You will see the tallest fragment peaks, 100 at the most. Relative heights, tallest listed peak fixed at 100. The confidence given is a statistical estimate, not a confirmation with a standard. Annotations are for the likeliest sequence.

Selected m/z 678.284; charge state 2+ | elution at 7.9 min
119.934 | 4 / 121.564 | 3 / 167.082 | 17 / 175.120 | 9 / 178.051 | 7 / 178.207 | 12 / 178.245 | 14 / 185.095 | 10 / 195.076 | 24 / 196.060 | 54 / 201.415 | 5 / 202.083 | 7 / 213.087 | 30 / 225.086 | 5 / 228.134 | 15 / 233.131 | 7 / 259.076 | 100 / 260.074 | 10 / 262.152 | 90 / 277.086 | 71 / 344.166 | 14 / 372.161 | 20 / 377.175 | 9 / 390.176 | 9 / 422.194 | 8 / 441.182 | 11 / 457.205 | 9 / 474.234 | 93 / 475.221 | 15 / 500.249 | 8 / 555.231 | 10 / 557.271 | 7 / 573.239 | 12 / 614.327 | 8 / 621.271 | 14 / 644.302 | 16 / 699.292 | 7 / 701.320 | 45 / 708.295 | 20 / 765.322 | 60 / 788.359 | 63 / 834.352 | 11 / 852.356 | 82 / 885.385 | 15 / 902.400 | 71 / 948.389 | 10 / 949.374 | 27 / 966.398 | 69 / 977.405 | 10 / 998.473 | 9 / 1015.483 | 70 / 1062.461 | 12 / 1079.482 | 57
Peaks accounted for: 175.12 [y1]; 202.08 [int NS]; 213.09 [b2-CH4SO]; 228.13 [int LN]; 259.08 [b2-H2O]; 262.15 [y2]; 277.09 [b2]; 372.16 [b3-H2O]; 377.18 [y3]; 390.18 [b3]; 457.21 [y4-NH3]; 474.23 [y4]; 557.27 [y5-CH4SO]; 573.24 [b5-H2O]; 621.27 [y5]; 644.30 [y6-CH4SO]; 701.32 [y7-CH4SO]; 708.30 [y6]; 765.32 [y7]; 788.36 [y8-CH4SO]; 834.35 [y8-H2O]; 852.36 [y8]; 902.40 [y9-CH4SO]; 948.39 [y9-H2O]; 949.37 [y9-NH3]; 966.40 [y9]; 1015.48 [y10-CH4SO]; 1062.46 [y10-NH3]; 1079.48 [y10]
Best match: EM(ox)LNSGSM(ox)PDSR 99%
Theoretical neutral mass: 1354.5493 Da
Matched intensity: 79%
Bond coverage: 10 of 11
Precursor neutral mass: 1354.553 Da
Residues whose order the peaks leave open: E1-M2

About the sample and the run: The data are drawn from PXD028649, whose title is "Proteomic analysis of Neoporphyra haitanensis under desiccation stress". Species: Pyropia haitanensis. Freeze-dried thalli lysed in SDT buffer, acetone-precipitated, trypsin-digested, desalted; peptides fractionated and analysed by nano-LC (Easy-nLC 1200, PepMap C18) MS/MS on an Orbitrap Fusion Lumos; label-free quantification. The sample: material: thalli; treatment: hydrated (control). The protease used was trypsin. Fragmentation was carried out by HCD, with Orbitrap Fusion Lumos as the instrument.